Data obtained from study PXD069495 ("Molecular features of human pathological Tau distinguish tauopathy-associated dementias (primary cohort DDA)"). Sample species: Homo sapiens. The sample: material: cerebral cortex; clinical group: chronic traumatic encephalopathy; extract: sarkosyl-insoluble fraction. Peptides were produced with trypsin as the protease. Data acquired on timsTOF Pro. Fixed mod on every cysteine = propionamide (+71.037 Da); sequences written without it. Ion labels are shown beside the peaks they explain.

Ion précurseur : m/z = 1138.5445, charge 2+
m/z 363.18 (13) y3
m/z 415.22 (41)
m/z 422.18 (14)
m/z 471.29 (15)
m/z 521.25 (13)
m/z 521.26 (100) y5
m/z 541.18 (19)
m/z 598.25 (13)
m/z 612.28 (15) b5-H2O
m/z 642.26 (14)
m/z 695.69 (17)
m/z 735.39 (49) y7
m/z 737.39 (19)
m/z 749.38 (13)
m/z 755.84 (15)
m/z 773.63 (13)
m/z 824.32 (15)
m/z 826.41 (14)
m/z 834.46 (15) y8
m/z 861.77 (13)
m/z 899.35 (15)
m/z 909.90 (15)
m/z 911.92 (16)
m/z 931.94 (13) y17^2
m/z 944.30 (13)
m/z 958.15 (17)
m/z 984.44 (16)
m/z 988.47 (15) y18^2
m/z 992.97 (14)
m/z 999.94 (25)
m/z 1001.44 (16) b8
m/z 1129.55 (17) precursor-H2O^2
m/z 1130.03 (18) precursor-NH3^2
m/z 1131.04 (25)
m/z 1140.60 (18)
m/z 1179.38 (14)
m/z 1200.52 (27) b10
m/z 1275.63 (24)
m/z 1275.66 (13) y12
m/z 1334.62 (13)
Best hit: NWISENQEAQNQVTISASEK, highly likely
Calculated mass: 2275.0717 Da | Matched intensity: 40% | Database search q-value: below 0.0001 | From protein: PEX5-related protein (PEX5L, Q8IYB4) | Species: Homo sapiens